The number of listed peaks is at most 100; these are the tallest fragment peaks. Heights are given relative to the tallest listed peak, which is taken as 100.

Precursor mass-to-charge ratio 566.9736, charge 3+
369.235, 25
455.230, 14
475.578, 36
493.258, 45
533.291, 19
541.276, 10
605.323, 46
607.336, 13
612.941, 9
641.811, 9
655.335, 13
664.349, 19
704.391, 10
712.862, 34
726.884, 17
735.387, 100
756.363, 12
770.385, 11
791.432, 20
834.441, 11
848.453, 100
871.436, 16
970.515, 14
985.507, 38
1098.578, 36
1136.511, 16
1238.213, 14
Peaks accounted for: {"735.387": "y13^2", "848.453": "y8", "605.323": "y5", "493.258": "y9^2", "985.507": "y9", "1098.578": "y10", "791.432": "y7", "533.291": "y14^3", "726.884": "y13-NH3^2", "834.441": "b7-NH3", "541.276": "y10-NH3^2", "704.391": "y6"}
First choice: TKEELLHGSVSEITR (99%)
PTMs: none; Formula: C72H123N21O26; Explained intensity: 64%; Cleavages seen: 8 of 14; Measured neutral mass: 1697.899 Da; Residues the ladder does not order: E3-L5, S11-R15

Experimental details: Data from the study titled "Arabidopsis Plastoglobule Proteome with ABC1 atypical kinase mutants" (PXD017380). Sample species: Arabidopsis thaliana. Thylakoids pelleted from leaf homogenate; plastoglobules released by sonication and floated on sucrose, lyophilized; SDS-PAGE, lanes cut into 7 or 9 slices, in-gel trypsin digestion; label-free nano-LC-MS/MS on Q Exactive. Recorded for this sample: strain: Col-0; time: 2.5 weeks growth; medium: soil, 16 hour photoperiod. Proteins were cut into peptides with trypsin. Mass spectrometer used: Q Exactive.